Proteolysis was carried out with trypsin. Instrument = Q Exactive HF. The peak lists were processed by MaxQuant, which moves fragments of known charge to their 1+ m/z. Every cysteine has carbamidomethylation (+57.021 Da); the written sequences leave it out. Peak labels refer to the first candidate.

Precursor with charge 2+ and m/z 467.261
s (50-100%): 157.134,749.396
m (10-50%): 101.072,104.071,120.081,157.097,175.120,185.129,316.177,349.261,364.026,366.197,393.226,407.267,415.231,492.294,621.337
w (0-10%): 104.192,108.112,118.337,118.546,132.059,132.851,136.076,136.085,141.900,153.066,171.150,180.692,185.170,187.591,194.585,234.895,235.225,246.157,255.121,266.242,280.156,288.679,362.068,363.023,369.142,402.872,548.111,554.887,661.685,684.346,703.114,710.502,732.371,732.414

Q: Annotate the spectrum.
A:
y1: 175.12
y2: 246.16
y3: 393.23
y4: 492.29
y5: 621.34
y6: 749.40
b2: 185.13
y6-NH3: 732.37
y6-H2O++: 366.20
a2: 157.13
imm(Q): 101.07
imm(F): 120.08

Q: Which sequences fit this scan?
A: AIQEVFAR
Posterior probability: 99%

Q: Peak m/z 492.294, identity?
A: At m/z 492.294 the ion is y4, which denotes the last 4 residues (VFAR), charge 1+.

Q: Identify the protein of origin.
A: Pericentrin (Pcnt, P48725), residues 2100 to 2107.

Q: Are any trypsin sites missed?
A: Zero.

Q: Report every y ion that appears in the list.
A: y1, y2, y3, y4, y5 and y6.